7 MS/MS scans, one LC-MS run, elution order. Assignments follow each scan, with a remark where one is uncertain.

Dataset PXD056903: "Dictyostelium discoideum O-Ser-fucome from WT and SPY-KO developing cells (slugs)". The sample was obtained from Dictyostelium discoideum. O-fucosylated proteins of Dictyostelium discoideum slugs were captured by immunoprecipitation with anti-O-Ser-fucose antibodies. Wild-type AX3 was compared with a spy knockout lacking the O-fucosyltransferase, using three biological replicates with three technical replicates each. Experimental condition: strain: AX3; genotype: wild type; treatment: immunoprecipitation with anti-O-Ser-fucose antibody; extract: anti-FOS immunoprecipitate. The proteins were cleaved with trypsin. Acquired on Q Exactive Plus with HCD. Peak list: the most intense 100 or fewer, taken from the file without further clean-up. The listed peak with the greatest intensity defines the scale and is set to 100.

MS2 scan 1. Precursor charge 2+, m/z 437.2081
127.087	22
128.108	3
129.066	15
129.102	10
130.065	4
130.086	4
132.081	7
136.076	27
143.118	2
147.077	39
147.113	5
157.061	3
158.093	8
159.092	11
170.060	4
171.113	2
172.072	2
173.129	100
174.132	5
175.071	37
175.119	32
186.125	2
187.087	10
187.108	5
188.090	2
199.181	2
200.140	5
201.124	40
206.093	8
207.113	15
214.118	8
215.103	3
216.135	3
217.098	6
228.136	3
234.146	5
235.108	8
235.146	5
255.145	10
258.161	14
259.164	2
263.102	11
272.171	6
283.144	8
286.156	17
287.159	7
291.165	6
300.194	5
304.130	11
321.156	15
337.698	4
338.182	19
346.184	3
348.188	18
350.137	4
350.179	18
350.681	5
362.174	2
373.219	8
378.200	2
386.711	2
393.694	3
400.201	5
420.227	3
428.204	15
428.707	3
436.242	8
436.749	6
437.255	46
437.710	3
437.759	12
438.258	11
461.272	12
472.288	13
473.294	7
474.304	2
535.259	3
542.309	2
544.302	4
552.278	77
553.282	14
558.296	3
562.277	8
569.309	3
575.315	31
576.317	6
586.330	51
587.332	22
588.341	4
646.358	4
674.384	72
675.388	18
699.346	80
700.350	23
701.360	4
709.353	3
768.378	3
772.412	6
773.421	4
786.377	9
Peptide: SSFDVYR, probability 0.80
Labelled peaks: 136.076 (Imm-Y); 147.077 (a2); 157.061 (b2-H2O); 158.093 (y1-NH3); 175.071 (b2); 175.119 (y1); 304.130 (b3-H2O); 321.156 (y2-NH3); 338.182 (y2); 350.137 (int SFD); 350.179 (y5^2+); 350.681 (y5^2+ isotope); 362.174 (int FDV); 393.694 (y6^2+); 420.227 (y3-NH3); 428.204 (prec-H2O^2+); 428.707 (prec-H2O^2+ isotope); 552.278 (y4); 553.282 (y4 isotope); 699.346 (y5); 700.350 (y5 isotope); 786.377 (y6)

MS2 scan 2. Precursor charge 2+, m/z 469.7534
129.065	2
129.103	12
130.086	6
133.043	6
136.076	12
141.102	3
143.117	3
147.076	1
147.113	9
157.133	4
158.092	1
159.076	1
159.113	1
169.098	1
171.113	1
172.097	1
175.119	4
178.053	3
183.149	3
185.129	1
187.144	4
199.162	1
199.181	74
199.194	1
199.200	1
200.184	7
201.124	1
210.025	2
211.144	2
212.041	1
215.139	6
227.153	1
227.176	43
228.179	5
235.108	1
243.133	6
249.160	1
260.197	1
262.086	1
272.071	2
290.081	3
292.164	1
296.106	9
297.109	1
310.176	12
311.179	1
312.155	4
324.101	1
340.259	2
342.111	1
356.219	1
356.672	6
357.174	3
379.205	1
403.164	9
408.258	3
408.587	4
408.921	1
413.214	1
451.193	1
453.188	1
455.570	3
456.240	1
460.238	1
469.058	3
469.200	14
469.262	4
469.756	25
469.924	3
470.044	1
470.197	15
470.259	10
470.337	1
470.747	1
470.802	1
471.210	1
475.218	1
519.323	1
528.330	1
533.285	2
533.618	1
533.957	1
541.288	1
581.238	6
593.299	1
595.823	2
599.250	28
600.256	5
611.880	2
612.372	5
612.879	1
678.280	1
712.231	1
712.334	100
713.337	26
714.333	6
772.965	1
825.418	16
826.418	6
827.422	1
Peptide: LLIEC[Carbamidomethyl]YK, probability 0.80
Labelled peaks: 129.103 (y1-H2O); 130.086 (y1-NH3); 133.043 (Imm-C(cam)); 136.076 (Imm-Y); 147.113 (y1); 199.181 (a2); 200.184 (a2 isotope); 215.139 (int IE-CO); 227.176 (b2); 228.179 (b2 isotope); 243.133 (int IE); 262.086 (int EC[Carbamidomethyl]-CO); 272.071 (int EC[Carbamidomethyl]-H2O); 290.081 (int EC[Carbamidomethyl]); 292.164 (y2-H2O); 296.106 (int C[Carbamidomethyl]Y-CO); 297.109 (int C[Carbamidomethyl]Y-CO isotope); 310.176 (y2); 311.179 (y2 isotope); 324.101 (int C[Carbamidomethyl]Y); 340.259 (b3); 356.219 (int LIE); 356.672 (y5^2+); 357.174 (y5^2+ isotope); 403.164 (int IEC[Carbamidomethyl]); 413.214 (y6^2+); 469.756 (prec^2+); 581.238 (y4-H2O); 599.250 (y4); 600.256 (y4 isotope); 712.334 (y5); 713.337 (y5 isotope); 825.418 (y6); 826.418 (y6 isotope); 827.422 (y6 2nd isotope)

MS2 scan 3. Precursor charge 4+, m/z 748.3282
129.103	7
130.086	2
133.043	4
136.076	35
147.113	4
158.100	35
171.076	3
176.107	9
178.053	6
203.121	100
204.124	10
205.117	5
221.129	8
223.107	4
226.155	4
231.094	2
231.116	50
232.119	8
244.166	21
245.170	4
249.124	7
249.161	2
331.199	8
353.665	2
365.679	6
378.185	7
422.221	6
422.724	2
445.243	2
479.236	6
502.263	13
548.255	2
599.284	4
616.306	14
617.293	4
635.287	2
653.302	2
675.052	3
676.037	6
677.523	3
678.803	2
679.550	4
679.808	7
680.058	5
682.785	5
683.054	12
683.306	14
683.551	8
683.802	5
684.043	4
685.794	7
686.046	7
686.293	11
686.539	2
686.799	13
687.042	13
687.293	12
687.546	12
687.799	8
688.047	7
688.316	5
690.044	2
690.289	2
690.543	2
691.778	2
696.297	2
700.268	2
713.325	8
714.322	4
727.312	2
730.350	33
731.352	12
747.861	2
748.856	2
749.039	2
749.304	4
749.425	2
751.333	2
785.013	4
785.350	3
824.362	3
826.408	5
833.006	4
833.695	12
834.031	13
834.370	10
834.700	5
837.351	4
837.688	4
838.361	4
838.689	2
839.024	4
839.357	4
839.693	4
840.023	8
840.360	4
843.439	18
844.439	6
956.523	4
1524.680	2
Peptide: not identified

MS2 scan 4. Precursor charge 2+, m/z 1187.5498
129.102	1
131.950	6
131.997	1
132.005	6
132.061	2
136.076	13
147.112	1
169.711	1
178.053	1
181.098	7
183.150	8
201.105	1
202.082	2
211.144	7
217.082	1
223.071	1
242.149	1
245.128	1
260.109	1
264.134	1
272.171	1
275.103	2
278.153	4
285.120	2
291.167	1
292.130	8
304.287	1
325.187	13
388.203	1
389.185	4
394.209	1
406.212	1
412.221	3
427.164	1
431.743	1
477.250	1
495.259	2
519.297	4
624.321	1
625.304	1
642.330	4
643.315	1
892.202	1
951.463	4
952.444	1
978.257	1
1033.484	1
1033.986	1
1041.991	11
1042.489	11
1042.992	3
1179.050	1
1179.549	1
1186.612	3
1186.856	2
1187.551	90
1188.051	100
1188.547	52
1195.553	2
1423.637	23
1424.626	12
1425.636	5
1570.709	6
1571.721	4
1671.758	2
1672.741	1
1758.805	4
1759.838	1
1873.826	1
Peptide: YQPLNSTFPMSESNC[Carbamidomethyl]VLQMK, probability 0.99
Elemental formula: C102H160N26O33S3; Error: +2.0 ppm; Residues the ladder does not order: Y1-Q2, L4-N5, P9-M10, S11-V16
Labelled peaks: 129.102 (y1-H2O); 136.076 (Imm-Y); 147.112 (y1); 183.150 (int PL-CO); 202.082 (int NS); 211.144 (int PL); 217.082 (int SE); 242.149 (int LQ); 245.128 (int FP); 260.109 (int C[Carbamidomethyl]V); 264.134 (a2); 275.103 (b2-NH3); 278.153 (y2); 292.130 (b2); 325.187 (int PLN); 388.203 (y3-H2O); 389.185 (b3); 406.212 (y3); 412.221 (int PLNS); 519.297 (y4); 951.463 (b8); 1033.484 (y18-NH3^2+); 1033.986 (y18-NH3^2+ isotope); 1041.991 (y18^2+); 1042.489 (y18^2+ isotope); 1042.992 (y18^2+ 2nd isotope); 1179.050 (prec-NH3^2+); 1179.549 (prec-NH3^2+ isotope); 1187.551 (prec^2+); 1188.051 (prec^2+ isotope); 1188.547 (prec^2+ 2nd isotope); 1195.553 (y10); 1423.637 (y12); 1570.709 (y13); 1571.721 (y13 isotope); 1671.758 (y14); 1758.805 (y15)

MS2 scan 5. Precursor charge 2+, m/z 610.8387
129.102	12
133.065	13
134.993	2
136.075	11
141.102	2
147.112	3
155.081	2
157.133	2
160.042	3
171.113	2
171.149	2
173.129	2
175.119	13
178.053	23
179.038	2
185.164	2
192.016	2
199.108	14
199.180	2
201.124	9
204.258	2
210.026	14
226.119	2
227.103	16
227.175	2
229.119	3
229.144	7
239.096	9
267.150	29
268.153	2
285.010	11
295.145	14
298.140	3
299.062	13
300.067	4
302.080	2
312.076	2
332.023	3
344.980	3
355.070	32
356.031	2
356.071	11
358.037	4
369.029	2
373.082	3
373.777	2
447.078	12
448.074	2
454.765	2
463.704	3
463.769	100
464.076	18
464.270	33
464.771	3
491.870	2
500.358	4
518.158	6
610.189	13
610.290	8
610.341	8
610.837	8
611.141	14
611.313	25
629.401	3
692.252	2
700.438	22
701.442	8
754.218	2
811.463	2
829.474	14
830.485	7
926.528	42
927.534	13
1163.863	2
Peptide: FFPEAELVLR, probability 0.95
Elemental formula: C59H89N13O15; Error: +2.2 ppm; Residues the ladder does not order: L7-L9
Labelled peaks: 175.119 (y1); 199.108 (int PE-CO); 227.103 (int PE); 267.150 (a2); 268.153 (a2 isotope); 295.145 (b2); 298.140 (int PEA); 454.765 (y8-H2O^2+); 463.769 (y8^2+); 464.270 (y8^2+ isotope); 464.771 (y8^2+ 2nd isotope); 500.358 (y4); 610.837 (prec^2+); 629.401 (y5); 700.438 (y6); 701.442 (y6 isotope); 811.463 (y7-H2O); 829.474 (y7); 830.485 (y7 isotope); 926.528 (y8); 927.534 (y8 isotope)

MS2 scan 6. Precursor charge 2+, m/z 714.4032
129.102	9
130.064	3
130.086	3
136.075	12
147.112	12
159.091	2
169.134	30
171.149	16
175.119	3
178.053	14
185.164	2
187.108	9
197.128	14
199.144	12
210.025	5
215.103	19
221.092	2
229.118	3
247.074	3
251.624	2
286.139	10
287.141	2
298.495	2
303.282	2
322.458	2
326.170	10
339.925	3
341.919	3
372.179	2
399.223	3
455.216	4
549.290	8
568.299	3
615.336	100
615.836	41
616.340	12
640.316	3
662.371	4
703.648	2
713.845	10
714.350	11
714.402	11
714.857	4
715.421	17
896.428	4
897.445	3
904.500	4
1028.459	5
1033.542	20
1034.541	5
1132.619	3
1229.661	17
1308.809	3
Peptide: VVPVEELLTEATK, probability 0.99
Elemental formula: C64H110N14O22; Error: -0.0 ppm; Residues the ladder does not order: E6-L7, T9-T12
Labelled peaks: 129.102 (y1-H2O); 130.086 (y1-NH3); 147.112 (y1); 169.134 (int VP-CO); 171.149 (a2); 197.128 (int VP); 199.144 (b2); 229.118 (int VE); 326.170 (int PVE); 372.179 (int EEL); 455.216 (int PVEE); 549.290 (y5); 568.299 (int PVEEL); 615.336 (y11^2+); 615.836 (y11^2+ isotope); 616.340 (y11^2+ 2nd isotope); 662.371 (y6); 714.402 (prec^2+); 904.500 (y8); 1033.542 (y9); 1034.541 (y9 isotope); 1132.619 (y10); 1229.661 (y11)

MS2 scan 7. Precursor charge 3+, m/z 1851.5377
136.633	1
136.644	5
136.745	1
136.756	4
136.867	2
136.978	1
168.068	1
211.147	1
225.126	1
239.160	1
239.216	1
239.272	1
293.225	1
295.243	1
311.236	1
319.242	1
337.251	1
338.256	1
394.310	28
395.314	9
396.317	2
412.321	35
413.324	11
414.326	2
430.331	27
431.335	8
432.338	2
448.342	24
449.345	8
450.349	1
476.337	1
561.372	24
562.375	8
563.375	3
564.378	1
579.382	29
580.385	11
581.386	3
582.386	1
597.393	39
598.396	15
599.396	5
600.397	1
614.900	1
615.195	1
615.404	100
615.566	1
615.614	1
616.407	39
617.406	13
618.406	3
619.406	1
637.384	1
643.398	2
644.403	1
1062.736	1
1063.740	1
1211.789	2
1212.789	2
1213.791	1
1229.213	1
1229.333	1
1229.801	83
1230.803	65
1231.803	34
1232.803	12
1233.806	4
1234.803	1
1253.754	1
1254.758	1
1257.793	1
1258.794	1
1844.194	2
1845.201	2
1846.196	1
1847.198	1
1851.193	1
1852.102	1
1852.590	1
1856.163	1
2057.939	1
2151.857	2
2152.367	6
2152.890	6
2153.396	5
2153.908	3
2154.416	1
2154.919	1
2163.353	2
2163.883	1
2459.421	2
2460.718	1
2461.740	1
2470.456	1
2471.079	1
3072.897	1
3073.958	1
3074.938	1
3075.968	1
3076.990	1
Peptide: none found